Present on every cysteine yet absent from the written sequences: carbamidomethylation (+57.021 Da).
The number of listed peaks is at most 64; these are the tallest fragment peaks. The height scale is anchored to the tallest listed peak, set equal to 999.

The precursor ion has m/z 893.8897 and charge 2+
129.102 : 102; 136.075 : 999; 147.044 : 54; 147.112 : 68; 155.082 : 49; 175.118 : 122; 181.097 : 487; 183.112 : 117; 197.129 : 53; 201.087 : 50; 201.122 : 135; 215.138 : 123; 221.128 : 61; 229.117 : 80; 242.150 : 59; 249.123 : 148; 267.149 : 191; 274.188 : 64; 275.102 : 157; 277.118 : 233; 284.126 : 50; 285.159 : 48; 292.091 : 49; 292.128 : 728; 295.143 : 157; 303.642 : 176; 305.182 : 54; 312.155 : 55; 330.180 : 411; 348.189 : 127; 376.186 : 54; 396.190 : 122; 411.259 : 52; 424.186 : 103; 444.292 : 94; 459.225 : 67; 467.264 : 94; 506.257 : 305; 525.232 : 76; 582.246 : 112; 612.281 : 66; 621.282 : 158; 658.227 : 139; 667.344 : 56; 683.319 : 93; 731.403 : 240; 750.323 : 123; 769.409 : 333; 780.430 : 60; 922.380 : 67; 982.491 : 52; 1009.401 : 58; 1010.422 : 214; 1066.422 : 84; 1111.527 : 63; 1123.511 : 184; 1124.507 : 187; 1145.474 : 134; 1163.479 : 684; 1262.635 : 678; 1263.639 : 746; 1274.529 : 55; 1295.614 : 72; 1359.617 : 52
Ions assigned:
* 147.112 = y_1 +K
* 506.257 = y_5
* 621.282 = y_6 +N(deam)
* 750.323 = y_7 +E
* 922.380 = y_9 +GD
* 1009.401 = y_10 +S
* 1066.422 = y_11 +G
* 1163.479 = y_12 +P
* 582.246 = y_12^2
* 201.122 = b_2 +VT
* 348.189 = b_3 +F
* 129.102 = y_1-H2O
* 1145.474 = y_12-H2O
* 183.112 = b_2-H2O
* 330.180 = b_3-H2O
* 396.190 = internal-TFF
* 424.186 = internal-FFE
* 525.232 = internal-TFFE
Shortlist:
- VTFFEPGSGDEN(deam)GTSNK: 60%
- VTFFEPGSGDENGTSN(deam)K: 35%
Same sequence; the site is what is uncertain.
Organism: Homo sapiens

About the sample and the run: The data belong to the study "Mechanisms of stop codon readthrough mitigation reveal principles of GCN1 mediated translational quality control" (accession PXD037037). Species listed for the study: Caenorhabditis elegans and Homo sapiens. Protease for the digest: trypsin. Precursors were fragmented using HCD; instrument: Q Exactive HF.